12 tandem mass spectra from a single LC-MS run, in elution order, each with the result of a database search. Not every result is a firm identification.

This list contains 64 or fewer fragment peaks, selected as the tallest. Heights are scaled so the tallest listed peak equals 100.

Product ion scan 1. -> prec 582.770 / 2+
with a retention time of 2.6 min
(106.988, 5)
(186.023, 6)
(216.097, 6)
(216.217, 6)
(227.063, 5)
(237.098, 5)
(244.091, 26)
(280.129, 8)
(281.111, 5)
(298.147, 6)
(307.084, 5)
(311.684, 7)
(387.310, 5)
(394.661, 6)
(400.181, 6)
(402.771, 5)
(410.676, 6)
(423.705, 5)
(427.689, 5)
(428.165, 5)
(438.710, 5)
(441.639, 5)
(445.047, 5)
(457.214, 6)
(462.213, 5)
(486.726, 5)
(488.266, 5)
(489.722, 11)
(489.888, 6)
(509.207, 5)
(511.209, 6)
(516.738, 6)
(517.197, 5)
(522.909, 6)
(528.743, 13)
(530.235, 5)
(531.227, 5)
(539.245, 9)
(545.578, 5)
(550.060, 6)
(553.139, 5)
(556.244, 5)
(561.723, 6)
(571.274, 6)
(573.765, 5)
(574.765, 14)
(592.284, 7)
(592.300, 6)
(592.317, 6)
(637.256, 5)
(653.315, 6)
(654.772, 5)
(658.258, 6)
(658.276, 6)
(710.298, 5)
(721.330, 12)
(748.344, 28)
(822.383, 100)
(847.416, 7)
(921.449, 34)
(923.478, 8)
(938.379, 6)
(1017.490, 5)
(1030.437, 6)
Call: DQVTENTTEK
Match probability: 70%
Measured neutral mass: 1163.525 Da
Annotation: 592.300 y5 | 721.330 y6 | 822.383 y7 | 921.449 y8 | 244.091 b2 | 516.738 y9-NH3++ | 227.063 b2-NH3 | 216.097 a2 | 573.765 p-H2O++

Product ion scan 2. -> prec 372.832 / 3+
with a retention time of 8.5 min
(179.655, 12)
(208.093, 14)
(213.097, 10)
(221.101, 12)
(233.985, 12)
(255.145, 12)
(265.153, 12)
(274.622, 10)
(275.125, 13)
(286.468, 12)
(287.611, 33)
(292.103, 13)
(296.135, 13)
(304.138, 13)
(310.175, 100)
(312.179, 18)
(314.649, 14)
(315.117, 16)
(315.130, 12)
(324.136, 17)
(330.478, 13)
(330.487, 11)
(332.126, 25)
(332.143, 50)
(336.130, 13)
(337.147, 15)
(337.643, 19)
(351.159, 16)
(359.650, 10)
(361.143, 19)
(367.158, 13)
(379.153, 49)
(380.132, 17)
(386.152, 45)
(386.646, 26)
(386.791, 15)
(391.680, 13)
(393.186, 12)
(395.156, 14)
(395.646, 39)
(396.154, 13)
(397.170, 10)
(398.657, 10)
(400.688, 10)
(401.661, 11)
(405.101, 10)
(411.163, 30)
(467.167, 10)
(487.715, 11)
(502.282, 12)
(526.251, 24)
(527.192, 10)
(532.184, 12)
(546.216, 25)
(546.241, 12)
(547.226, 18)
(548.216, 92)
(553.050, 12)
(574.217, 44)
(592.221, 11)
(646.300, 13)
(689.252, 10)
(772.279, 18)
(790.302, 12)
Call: none found
Measured neutral mass: 1115.474 Da

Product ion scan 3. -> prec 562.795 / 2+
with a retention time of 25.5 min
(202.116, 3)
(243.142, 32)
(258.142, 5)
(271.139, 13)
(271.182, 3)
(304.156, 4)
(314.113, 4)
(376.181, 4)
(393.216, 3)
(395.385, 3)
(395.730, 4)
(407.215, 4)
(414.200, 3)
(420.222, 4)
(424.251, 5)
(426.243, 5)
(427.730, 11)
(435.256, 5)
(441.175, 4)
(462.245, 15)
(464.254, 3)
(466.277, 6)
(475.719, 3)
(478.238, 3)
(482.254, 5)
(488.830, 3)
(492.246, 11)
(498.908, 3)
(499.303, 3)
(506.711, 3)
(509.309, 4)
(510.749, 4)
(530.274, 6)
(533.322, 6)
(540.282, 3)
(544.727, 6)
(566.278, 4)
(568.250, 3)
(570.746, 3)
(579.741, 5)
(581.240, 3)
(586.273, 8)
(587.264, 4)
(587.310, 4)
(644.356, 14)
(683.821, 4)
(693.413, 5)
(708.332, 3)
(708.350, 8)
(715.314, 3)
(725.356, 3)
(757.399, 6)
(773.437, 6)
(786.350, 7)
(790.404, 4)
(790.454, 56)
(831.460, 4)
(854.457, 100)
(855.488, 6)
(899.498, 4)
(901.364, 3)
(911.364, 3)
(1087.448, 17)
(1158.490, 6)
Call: [Carbamidomethyl]-NVPNLHVM[Oxidation]K
Match probability: 50%
Measured neutral mass: 1123.575 Da
Annotation: 393.216 y3 | 530.274 y4 | 757.399 y6 | 854.457 y7 | 427.730 y7++ | 271.139 b2 | 466.277 y4-CH4SO | 790.454 y7-CH4SO | 395.730 y7-CH4SO++ | 243.142 a2 | 462.245 int(PNLH) | 708.350 int(PNLHVM[Oxidation])

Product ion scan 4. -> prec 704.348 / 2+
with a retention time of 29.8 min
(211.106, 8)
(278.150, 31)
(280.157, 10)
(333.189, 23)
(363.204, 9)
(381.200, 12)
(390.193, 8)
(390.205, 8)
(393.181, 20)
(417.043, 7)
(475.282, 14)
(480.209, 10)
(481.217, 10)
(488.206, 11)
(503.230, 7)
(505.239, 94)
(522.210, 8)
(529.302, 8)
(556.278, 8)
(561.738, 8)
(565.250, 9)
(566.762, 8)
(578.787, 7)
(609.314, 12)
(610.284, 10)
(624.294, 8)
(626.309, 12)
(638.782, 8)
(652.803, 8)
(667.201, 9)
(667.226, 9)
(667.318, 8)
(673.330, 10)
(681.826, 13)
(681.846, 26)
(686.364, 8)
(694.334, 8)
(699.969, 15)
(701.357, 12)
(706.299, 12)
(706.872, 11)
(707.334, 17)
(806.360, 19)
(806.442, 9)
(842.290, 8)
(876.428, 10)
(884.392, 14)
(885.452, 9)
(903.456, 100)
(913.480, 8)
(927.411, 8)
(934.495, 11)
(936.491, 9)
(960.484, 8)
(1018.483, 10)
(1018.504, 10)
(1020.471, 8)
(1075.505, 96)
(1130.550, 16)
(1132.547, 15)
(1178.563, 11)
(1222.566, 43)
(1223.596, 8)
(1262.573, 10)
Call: [Carbamidomethyl]-KFGDPVVQSDMK
Match probability: 75%
Measured neutral mass: 1406.681 Da
Annotation: 278.150 y2 | 393.181 y3 | 480.209 y4 | 707.334 y6 | 903.456 y8 | 1018.483 y9 | 1075.505 y10 | 1222.566 y11 | 333.189 b2 | 390.205 b3 | 505.239 b4 | 701.357 b6 | 1130.550 b10 | 885.452 y8-H2O | 488.206 b4-NH3 | 626.309 int(PVVQSD)

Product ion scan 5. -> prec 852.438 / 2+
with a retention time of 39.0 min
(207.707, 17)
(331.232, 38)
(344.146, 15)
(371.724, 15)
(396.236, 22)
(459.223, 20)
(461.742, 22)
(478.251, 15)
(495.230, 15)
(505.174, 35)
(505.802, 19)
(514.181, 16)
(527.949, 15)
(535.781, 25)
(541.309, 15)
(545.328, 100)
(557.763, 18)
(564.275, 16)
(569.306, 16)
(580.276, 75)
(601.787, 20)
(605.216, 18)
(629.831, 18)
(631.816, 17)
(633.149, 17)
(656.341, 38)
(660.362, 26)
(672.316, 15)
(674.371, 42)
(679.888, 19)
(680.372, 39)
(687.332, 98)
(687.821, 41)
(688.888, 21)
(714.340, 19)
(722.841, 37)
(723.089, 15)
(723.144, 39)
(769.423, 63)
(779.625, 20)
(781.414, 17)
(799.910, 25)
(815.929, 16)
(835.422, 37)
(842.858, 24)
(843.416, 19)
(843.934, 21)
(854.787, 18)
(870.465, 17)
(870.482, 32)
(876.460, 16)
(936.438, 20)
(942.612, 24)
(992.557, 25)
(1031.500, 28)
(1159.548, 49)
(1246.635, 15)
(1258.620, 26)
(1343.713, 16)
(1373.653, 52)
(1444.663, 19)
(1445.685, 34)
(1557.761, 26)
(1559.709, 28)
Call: unidentified
Measured neutral mass: 1702.861 Da

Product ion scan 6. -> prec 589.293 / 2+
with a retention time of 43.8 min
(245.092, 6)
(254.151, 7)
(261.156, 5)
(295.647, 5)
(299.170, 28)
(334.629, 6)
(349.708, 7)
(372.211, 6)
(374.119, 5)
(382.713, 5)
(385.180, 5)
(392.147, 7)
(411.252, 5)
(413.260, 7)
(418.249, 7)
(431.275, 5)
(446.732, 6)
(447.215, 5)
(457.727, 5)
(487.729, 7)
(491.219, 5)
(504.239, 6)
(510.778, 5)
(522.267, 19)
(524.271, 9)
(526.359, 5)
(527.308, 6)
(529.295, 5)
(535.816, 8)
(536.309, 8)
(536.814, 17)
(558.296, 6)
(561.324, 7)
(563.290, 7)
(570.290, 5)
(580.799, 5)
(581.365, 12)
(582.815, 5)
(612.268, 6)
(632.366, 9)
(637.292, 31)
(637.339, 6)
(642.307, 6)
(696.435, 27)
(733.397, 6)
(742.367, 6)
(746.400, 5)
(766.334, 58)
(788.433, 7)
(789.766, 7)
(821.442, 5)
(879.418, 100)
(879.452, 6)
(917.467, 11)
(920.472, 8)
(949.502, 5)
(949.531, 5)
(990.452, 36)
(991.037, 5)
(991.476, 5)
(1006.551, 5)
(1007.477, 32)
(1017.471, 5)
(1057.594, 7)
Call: [Carbamidomethyl]-LQIEDFEAR
Match probability: 85%
Molecular formula: C51H80N14O18
Backbone bonds with an ion: 5 of 8
Protein's organism: Homo sapiens
Measured neutral mass: 1176.571 Da
Annotation: 522.267 y4 | 637.292 y5 | 766.334 y6 | 879.418 y7 | 1007.477 y8 | 504.239 y8++ | 299.170 b2 | 990.452 y8-NH3 | 524.271 b4-NH3

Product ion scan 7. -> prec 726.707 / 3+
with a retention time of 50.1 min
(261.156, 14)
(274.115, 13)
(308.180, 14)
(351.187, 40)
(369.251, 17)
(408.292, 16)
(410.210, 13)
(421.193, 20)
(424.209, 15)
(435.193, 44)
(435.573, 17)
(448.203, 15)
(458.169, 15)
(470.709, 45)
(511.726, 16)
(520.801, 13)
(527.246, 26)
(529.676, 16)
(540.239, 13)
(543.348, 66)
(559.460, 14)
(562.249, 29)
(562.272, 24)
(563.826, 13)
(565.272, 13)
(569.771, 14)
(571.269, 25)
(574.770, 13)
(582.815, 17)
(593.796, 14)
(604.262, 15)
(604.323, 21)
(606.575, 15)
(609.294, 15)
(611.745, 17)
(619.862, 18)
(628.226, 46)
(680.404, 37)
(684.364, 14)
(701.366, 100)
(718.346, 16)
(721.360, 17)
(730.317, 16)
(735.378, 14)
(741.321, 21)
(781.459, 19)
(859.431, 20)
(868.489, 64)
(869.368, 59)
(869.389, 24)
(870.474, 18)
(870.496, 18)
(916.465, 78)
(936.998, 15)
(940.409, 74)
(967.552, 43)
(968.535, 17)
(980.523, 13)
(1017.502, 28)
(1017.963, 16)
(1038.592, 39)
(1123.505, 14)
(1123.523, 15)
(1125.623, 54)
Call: [Carbamidomethyl]-HLC[Carbamidomethyl]C[Carbamidomethyl]LQALSAVSTHPSIVK
Match probability: 45%
Also possible: H[Carbamidomethyl]LC[Carbamidomethyl]C[Carbamidomethyl]LQALSAVSTHPSIVK 25%
Too few site-determining ions to place the modification firmly.
Measured neutral mass: 2177.099 Da
Annotation (top candidate): 543.348 y5 | 680.404 y6 | 781.459 y7 | 868.489 y8 | 967.552 y9 | 1038.592 y10 | 1125.623 y11 | 619.862 y12++ | 628.226 b4 | 741.321 b5 | 869.368 b6 | 435.193 b6++ | 940.409 b7 | 470.709 b7++ | 527.246 b8++ | 1123.505 b9-NH3 | 562.249 b9-NH3++

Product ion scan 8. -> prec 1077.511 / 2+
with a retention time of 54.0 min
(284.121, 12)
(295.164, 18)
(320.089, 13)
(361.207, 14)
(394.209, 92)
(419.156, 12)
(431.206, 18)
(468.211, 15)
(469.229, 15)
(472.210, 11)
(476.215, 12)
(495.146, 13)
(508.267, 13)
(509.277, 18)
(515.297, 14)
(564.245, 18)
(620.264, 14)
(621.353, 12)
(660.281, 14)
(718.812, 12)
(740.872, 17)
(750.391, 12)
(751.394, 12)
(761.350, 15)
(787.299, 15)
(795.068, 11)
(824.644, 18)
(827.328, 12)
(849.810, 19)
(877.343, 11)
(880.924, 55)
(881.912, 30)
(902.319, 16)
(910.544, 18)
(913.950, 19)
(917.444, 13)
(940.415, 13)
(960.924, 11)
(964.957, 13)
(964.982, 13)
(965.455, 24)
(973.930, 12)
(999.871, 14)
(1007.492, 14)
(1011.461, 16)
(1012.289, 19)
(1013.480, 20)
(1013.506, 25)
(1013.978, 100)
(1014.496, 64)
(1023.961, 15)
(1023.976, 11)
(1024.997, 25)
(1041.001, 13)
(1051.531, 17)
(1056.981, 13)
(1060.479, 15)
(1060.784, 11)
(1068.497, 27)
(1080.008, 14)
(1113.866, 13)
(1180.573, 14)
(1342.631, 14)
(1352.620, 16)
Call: [Carbamidomethyl]-APPAPGPASGGSGEVDELFDVK
Match probability: 40%
Measured neutral mass: 2153.007 Da
Annotation: 361.207 y3 | 508.267 y4 | 621.353 y5 | 750.391 y6 | 880.924 y18++ | 964.957 y20++ | 1013.480 y21++ | 394.209 b4 | 917.444 b11 | 1068.497 p-H2O++ | 965.455 y20++ isotope

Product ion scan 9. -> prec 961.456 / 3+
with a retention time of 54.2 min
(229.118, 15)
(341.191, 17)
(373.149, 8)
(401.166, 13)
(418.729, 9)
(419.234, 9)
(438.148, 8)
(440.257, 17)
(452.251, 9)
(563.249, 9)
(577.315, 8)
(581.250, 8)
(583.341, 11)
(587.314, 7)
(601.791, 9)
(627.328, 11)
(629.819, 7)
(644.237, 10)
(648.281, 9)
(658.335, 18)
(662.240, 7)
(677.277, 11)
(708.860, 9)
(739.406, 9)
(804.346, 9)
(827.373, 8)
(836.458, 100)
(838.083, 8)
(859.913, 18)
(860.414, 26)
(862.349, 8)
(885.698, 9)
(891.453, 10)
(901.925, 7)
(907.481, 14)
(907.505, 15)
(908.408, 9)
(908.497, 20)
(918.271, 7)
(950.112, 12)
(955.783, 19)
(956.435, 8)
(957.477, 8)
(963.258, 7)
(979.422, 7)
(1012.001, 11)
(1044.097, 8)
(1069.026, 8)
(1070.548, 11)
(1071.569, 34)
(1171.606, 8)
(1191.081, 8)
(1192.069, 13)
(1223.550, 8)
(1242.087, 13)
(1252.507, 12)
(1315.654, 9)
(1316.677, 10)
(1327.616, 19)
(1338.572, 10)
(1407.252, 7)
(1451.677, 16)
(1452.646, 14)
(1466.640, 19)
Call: VEGDTC[Carbamidomethyl]SLNEFTITGSTYAPIGEVH[Carbamidomethyl]K
Match probability: 75%
Measured neutral mass: 2881.346 Da
Annotation: 341.191 y2 | 440.257 y3 | 739.406 y6 | 836.458 y7 | 418.729 y7++ | 907.505 y8 | 1070.548 y9 | 1171.606 y10 | 629.819 y11++ | 1315.654 y12 | 658.335 y12++ | 708.860 y13++ | 1191.081 y21++ | 1327.616 y24++ | 229.118 b2 | 401.166 b4 | 662.240 b6 | 862.349 b8 | 1252.507 b11 | 1466.640 b13 | 644.237 b6-H2O | 955.783 p-NH3+++ | 419.234 y7++ isotope

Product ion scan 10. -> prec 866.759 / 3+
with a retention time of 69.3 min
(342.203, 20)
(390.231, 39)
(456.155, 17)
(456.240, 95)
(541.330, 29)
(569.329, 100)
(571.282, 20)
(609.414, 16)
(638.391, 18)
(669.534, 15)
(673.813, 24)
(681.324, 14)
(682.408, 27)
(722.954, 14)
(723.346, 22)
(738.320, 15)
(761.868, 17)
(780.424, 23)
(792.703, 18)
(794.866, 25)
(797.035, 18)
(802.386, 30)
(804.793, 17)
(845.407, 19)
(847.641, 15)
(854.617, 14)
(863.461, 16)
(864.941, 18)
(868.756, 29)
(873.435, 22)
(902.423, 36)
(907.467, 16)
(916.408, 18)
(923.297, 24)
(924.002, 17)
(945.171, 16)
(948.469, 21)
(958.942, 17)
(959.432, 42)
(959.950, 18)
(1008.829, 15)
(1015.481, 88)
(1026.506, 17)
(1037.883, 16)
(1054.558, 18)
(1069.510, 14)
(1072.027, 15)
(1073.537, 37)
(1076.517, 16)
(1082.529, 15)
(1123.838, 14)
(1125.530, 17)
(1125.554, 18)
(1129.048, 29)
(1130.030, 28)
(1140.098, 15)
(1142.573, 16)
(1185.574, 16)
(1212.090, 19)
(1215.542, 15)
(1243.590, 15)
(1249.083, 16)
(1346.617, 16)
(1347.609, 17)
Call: LDINLLDNVVNC[Carbamidomethyl]LYHGE[Carbamidomethyl]GAQQR
Match probability: 30%
Also possible: LDINLLDNVVNC[Carbamidomethyl]LYH[Carbamidomethyl]GEGAQQR 10%
Too few site-determining ions to place the modification firmly.
Measured neutral mass: 2597.255 Da
Annotation (top candidate): 802.386 y7 | 794.866 y13++ | 958.942 y16++ | 1015.481 y17++ | 1072.027 y18++ | 1129.048 y19++ | 1185.574 y20++ | 342.203 b3 | 456.240 b4 | 569.329 b5 | 682.408 b6 | 780.424 b7-NH3

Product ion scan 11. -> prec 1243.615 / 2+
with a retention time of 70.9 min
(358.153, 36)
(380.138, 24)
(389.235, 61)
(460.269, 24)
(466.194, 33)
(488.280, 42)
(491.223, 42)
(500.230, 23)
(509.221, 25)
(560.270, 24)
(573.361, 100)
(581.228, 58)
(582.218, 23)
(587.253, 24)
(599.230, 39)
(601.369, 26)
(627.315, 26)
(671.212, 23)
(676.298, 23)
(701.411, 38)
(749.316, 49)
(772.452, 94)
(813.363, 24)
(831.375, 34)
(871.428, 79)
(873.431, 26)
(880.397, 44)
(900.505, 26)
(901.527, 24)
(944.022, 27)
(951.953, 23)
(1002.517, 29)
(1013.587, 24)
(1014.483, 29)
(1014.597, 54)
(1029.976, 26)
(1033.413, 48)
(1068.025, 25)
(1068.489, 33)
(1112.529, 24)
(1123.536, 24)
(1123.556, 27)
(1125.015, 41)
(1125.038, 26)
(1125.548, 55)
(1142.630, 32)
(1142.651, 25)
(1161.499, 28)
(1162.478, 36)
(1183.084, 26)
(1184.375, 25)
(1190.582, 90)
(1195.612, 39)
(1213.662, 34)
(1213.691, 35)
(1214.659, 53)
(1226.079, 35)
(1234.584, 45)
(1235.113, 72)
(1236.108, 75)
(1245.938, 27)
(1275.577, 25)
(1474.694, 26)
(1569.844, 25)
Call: EPGEADPAIQEELITQYLAELR as its M+1 isotope
Match probability: 45%
Also possible: EPGEADPAIQEELITQ[Deamidated]YLAELR 10%; EPGEADPAIQ[Deamidated]EELITQYLAELR 5%
Measured neutral mass: 2485.215 Da (M+1 peak)
Annotation (top candidate): 488.280 y4 | 601.369 y5 | 944.022 y16++ | 599.230 b6 | 880.397 b9 | 466.194 b5-H2O | 581.228 b6-H2O | 749.316 b8-H2O | 1474.694 b14-H2O

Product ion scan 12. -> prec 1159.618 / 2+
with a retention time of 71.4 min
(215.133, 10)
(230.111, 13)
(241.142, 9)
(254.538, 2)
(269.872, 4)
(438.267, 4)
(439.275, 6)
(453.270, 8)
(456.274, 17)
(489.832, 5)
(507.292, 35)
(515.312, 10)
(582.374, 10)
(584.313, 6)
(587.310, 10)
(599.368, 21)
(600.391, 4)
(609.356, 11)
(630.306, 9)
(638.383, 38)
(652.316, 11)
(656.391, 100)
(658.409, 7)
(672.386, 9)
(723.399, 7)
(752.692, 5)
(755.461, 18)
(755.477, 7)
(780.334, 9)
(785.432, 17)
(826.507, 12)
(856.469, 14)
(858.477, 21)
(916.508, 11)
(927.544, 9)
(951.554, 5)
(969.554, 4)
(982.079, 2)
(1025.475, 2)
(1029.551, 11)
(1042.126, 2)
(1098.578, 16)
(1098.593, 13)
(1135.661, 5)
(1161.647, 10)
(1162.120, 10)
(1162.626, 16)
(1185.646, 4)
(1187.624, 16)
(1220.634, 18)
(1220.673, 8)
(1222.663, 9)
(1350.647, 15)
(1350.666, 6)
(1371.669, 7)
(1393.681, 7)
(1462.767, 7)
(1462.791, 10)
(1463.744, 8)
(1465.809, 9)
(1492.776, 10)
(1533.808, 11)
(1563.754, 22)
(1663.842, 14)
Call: [Carbamidomethyl]-LVVSSLEALESC[Carbamidomethyl]FAVGPIIEK
Match probability: 75%
Measured neutral mass: 2317.221 Da
Annotation: 599.368 y5 | 755.461 y7 | 826.507 y8 | 1220.634 y11 | 1462.767 y13 | 1533.808 y14 | 456.274 b4 | 656.391 b6 | 785.432 b7 | 856.469 b8 | 969.554 b9 | 1098.593 b10 | 1185.646 b11 | 1563.754 b14 | 438.267 b4-H2O | 638.383 b6-H2O | 951.554 b9-H2O | 453.270 int(PIIE)

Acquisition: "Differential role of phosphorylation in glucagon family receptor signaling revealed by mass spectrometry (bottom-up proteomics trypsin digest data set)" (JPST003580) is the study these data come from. The biological material was derived from Homo sapiens. The study asks which C-terminal tail residues of glucagon-family class B1 GPCRs (GCGR, GIPR, GLP-1R) become phosphorylated after agonist stimulation. In this bottom-up dataset, HEK293-derived cells transiently expressing FLAG-tagged GCGR or GIPR were stimulated for 10 min with 1 µM native peptide agonist or DMSO vehicle. In a further GCGR experiment, cells were treated with a biotinylated agonist or antagonist and the receptor was enriched on streptavidin. Receptors were immunoprecipitated or enriched and digested with trypsin for phosphopeptide quantification. Sample details: strain: FreeStyle 293-F; material: cells; treatment: glucagon (1-29); dose: 1 µM; time: 10 min. Digested with trypsin.